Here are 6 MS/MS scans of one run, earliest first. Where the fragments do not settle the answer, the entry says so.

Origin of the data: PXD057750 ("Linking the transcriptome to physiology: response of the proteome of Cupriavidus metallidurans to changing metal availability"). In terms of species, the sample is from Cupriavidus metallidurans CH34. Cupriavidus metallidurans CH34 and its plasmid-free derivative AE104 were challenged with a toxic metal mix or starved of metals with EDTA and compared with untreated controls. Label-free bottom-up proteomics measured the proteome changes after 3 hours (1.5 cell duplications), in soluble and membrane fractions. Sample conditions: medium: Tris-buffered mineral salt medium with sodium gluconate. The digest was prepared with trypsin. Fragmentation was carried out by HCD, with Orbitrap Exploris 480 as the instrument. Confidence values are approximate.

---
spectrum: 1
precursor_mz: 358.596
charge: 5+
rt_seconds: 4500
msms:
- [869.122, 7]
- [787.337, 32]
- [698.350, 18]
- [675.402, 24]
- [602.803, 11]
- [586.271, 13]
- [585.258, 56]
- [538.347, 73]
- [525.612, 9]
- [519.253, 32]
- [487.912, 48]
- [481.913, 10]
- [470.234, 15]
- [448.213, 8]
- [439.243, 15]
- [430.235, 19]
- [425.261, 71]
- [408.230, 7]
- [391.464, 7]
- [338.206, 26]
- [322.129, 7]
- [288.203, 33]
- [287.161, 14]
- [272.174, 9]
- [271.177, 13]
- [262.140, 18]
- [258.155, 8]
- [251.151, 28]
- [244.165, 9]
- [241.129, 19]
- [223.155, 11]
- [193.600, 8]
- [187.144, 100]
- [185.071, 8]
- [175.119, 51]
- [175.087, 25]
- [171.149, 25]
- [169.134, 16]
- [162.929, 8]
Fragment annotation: 175.119: y(1) | 288.203: y(2) | 425.261: y(3) | 538.347: y(4) | 675.402: y(5) | 338.206: y(5)++ | 439.243: y(6)++ | 602.803: y(9)++ | 487.912: y(11)+++ | 525.612: y(12)+++ | 271.177: y(2)-NH3 | 408.230: y(3)-NH3 | 187.144: a(2) | 223.155: int(HL-CO) | 251.151: int(HL) | 258.155: int(TR) | 470.234: int(TRPD)
Call: LTITRPDDW(ox)HLHLR
Conf.: 75%
Not ruled out: something else, 25%

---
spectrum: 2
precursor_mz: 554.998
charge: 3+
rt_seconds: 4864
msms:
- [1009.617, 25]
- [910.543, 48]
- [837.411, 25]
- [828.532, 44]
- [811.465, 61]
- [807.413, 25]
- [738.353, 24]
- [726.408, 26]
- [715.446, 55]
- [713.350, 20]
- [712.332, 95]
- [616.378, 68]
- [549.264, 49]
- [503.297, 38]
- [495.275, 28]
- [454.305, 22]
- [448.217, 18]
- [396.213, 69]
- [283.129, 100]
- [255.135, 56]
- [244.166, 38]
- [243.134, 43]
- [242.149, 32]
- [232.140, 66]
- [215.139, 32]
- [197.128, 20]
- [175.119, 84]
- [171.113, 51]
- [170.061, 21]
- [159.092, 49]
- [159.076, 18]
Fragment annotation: 244.166: y(2) | 454.305: y(4) | 811.465: y(7) | 910.543: y(8) | 1009.617: y(9) | 171.113: b(2)
Call: AVLELQVVNGK(cm)PLPK
Conf.: 40%
Not ruled out: something else, 60%

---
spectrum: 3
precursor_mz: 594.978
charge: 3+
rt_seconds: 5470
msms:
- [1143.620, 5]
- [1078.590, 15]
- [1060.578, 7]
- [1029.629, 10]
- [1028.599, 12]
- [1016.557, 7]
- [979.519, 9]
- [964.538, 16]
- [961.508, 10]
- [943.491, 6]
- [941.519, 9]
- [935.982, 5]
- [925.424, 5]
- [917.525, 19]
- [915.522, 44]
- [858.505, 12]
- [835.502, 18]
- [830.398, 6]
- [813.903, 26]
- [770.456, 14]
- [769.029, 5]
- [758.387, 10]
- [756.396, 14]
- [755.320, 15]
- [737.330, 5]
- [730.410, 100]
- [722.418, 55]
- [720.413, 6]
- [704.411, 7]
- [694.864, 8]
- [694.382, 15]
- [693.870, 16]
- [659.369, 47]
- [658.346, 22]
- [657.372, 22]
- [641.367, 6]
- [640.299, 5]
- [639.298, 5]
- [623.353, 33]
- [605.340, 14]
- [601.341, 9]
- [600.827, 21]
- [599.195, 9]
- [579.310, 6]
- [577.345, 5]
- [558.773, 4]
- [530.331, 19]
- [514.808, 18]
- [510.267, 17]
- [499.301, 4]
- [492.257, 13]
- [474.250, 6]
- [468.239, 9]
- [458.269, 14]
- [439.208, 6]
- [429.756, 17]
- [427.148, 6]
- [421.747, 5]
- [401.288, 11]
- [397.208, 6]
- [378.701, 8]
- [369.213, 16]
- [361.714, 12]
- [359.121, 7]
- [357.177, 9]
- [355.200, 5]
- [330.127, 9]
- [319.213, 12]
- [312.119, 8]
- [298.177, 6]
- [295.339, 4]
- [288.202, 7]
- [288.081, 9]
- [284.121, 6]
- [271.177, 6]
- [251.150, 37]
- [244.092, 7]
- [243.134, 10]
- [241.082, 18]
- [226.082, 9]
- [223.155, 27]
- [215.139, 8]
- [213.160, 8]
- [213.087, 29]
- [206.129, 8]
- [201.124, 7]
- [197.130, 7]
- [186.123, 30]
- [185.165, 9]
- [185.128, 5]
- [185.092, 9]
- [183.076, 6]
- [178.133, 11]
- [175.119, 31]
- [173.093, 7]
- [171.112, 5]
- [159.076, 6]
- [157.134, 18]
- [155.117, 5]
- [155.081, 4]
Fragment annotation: 175.119: y(1) | 288.202: y(2) | 401.288: y(3) | 530.331: y(4) | 659.369: y(5) | 730.410: y(6) | 858.505: y(7) | 429.756: y(7)++ | 915.522: y(8) | 458.269: y(8)++ | 1028.599: y(9) | 514.808: y(9)++ | 1143.620: y(10) | 600.827: y(11)++ | 658.346: y(12)++ | 693.870: y(13)++ | 758.387: y(14)++ | 185.128: b(2) | 397.208: b(4) | 468.239: b(5) | 640.299: b(7) | 755.320: b(8) | 925.424: b(10) | 271.177: y(2)-NH3 | 641.367: y(5)-H2O | 157.134: a(2) | 369.213: a(4) | 244.092: int(ADG) | 288.081: int(DGD) | 312.119: int(AEE-H2O) | 330.127: int(AEE) | 359.121: int(ADGD)
Call: ALT(-h2o)EADGDLGKAEELLR
Conf.: 85%
Not ruled out: something else, 15%
PTMs: dehydration on T3 | Theoretical neutral mass: 1781.9159 Da | Explained intensity: 41%

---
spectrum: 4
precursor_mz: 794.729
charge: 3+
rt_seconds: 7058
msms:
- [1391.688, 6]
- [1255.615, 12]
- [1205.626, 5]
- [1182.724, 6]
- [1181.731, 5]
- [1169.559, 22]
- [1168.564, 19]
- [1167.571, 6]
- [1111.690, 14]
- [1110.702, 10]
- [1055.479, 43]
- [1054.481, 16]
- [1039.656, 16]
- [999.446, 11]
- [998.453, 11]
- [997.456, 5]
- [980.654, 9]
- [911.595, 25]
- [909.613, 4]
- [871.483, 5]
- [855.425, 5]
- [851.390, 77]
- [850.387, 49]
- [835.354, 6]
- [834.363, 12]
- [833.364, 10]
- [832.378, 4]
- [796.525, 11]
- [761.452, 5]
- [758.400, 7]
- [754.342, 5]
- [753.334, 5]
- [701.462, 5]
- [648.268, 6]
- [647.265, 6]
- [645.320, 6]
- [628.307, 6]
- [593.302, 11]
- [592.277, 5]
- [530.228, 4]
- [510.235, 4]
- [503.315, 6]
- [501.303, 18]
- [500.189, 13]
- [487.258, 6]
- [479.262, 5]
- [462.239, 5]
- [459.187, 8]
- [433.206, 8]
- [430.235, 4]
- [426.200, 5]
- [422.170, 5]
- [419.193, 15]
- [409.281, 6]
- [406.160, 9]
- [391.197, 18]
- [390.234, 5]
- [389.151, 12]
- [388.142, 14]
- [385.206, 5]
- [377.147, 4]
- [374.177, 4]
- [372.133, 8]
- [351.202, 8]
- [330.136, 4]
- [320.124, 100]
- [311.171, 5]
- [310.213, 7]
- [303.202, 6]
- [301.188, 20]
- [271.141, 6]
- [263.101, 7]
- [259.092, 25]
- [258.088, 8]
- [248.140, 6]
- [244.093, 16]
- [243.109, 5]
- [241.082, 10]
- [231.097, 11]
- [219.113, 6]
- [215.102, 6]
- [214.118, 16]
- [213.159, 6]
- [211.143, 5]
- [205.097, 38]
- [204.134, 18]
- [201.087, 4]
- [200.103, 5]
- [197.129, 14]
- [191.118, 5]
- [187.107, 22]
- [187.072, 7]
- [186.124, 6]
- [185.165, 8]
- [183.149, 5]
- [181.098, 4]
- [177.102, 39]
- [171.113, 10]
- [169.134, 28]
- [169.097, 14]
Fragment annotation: 204.134: y(2) | 301.188: y(3) | 430.235: y(4) | 645.320: y(6) | 758.400: y(7) | 871.483: y(8) | 200.103: b(2) | 271.141: b(3) | 186.124: y(2)-H2O | 187.107: y(2)-NH3 | 753.334: b(8)-H2O | 1055.479: b(11)-H2O
Call: (cam)-AAAAGADWSKSFYQILTNEPGK
Conf.: 25%
Not ruled out: AAAAGADWSK(cam)SFYQILTNEPGK, 10%; something else, 65%

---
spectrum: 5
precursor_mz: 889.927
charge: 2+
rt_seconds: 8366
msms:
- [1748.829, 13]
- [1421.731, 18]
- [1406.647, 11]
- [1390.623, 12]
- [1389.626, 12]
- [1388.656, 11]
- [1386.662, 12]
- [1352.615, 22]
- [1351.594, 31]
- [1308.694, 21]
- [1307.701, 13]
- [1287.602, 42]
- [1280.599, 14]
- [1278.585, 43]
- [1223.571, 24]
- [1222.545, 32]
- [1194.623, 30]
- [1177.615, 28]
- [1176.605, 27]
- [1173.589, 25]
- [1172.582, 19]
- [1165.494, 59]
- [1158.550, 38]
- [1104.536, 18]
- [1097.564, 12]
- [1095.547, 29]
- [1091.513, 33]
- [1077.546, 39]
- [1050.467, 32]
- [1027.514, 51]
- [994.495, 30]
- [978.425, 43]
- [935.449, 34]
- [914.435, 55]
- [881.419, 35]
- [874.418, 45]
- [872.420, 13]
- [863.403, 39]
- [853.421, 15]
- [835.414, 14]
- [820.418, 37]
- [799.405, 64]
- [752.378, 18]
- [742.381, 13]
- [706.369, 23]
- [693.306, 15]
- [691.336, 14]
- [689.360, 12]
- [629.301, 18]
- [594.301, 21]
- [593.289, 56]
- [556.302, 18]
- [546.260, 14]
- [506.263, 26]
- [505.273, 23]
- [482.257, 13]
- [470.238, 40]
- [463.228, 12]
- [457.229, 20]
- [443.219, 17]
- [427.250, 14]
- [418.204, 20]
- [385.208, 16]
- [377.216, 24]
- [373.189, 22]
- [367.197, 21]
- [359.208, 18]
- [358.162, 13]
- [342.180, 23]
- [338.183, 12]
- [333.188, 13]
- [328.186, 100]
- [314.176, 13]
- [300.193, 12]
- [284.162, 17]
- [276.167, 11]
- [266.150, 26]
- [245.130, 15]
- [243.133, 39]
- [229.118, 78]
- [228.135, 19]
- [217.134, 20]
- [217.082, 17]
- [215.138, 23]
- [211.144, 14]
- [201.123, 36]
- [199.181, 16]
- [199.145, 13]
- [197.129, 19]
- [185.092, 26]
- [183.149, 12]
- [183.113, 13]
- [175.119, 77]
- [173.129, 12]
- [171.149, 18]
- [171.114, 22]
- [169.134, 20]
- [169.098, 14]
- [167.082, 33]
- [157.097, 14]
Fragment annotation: 175.119: y(1) | 418.204: y(4) | 546.260: y(5) | 863.403: y(8) | 978.425: y(9) | 1091.513: y(10) | 1222.545: y(11) | 1351.594: y(12) | 229.118: b(2) | 328.186: b(3) | 427.250: b(4) | 556.302: b(5) | 629.301: y(6)-CH4SO | 742.381: y(7)-CH4SO | 799.405: y(8)-CH4SO | 914.435: y(9)-CH4SO | 1027.514: y(10)-CH4SO | 1158.550: y(11)-CH4SO | 1287.602: y(12)-CH4SO | 1386.662: y(13)-CH4SO | 201.123: a(2) | 300.193: a(3)
Call: LDVVEMLDGLM(ox)QGADR at M+1
Conf.: 99%
Not ruled out: n/a
PTMs: oxidation on M11 | Theoretical neutral mass: 1776.8386 Da | Explained intensity: 33%

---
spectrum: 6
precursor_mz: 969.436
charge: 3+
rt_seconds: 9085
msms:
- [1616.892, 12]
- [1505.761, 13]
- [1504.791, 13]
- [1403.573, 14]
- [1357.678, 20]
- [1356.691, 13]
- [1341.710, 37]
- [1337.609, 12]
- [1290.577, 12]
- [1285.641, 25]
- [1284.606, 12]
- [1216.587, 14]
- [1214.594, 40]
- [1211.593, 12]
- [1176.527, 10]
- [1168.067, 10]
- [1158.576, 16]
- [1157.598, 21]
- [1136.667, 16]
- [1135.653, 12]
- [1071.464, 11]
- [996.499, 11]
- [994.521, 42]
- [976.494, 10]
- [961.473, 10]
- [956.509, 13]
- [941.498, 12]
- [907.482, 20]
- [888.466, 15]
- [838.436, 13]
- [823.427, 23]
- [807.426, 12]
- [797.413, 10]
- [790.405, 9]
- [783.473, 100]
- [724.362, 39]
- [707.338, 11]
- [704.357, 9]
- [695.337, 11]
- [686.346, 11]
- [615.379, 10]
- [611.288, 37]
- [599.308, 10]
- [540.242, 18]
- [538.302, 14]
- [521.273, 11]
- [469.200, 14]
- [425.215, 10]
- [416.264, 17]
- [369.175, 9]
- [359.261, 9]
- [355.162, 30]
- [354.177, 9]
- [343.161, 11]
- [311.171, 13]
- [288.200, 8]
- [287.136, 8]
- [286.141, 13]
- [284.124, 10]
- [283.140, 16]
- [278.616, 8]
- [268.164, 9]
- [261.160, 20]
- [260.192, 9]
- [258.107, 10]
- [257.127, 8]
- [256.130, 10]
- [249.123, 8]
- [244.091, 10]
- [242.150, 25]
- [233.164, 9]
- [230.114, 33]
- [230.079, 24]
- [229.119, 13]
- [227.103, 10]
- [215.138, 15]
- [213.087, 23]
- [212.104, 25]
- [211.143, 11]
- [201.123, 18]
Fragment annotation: 288.200: y(2) | 416.264: y(4) | 907.482: y(8) | 994.521: y(9) | 1157.598: y(10) | 1214.594: y(11) | 1285.641: y(12) | 1356.691: y(13) | 1403.573: b(14) | 976.494: y(9)-H2O
Call: EMGGSGN(deam)GMNPEQLFAAGYSAC(cam)FLGAIR
Conf.: 70%
Not ruled out: EMGGSGNGMN(deam)PEQLFAAGYSAC(cam)FLGAIR, 15%; something else, 15%